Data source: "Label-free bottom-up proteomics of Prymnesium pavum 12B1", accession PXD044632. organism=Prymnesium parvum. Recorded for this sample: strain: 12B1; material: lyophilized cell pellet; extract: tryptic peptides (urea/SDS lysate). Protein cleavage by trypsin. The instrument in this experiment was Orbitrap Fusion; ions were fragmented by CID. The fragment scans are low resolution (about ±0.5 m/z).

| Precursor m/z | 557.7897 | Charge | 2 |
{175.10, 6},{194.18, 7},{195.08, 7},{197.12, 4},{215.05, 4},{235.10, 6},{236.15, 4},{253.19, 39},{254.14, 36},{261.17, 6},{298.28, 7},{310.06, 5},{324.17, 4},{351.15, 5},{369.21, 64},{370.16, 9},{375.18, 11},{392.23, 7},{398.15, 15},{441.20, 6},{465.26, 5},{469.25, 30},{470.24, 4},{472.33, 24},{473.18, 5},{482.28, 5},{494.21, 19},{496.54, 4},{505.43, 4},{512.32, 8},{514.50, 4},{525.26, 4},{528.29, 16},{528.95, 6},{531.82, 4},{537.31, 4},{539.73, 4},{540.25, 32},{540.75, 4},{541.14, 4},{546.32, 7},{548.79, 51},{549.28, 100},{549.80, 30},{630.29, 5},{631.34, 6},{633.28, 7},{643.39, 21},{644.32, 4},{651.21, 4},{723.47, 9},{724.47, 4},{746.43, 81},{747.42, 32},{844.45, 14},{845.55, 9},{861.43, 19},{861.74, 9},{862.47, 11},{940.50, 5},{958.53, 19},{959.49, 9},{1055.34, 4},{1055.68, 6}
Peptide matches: {"RPDLQLC[+57.0215]GR": 0.99}
Formula: C45H79N17O14S
Share of listed intensity explained: 51%
Cleavages seen: 7 of 8
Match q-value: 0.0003
Order taken from the database: C7-G8
Fragment annotation: 549.28 precursor-H2O^2, 746.43 y6, 369.21 b3, 253.19 y4^2, 747.42 y6 13C, 861.43 y7, 958.53 y8, 844.45 y7-NH3, 375.18 y3-NH3, 845.55 y7-NH3 13C, 370.16 b3 13C, 723.47 b6, 959.49 y8 13C, 633.28 y5, 392.23 y3, 175.10 y1, 482.28 b4, 351.15 b3-H2O, 465.26 b4-NH3, 505.43 y4, 724.47 b6 13C, 215.05 y2-NH3